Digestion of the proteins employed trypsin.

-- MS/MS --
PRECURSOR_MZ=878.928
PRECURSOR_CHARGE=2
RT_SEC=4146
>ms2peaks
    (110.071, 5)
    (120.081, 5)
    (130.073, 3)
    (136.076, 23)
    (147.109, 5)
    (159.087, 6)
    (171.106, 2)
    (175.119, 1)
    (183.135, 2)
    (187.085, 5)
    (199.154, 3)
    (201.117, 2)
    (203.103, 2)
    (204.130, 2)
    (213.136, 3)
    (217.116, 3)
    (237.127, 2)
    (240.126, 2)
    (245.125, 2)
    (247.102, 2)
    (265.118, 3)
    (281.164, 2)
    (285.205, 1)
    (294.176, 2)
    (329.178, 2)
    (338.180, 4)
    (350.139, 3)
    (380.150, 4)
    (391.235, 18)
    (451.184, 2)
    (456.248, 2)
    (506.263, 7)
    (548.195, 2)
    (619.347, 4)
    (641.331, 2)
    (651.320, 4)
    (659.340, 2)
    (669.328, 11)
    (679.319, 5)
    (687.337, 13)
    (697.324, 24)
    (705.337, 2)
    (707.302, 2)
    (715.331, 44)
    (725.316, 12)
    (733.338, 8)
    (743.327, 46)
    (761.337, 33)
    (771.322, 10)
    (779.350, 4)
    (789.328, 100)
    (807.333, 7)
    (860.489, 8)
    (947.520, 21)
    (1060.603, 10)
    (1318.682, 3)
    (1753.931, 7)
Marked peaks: 120.081 is imm. F; 136.076 is imm. Y; 294.176 is y2; 350.139 is b3; 391.235 is y3; 451.184 is b4; 506.263 is y4; 548.195 is b5-H2O; 619.347 is y5; 860.489 is y8; 947.520 is y9; 1060.603 is y10
Candidates:
#1 GEYTDMLSAGIIDPFK | 0.99
Mods: none
Formula: C79H121N17O26S
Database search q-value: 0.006
Neutral mass: 1755.841 Da
Residues the ladder does not order: G1-Y3, D5-M6, A9-I11, F15-K16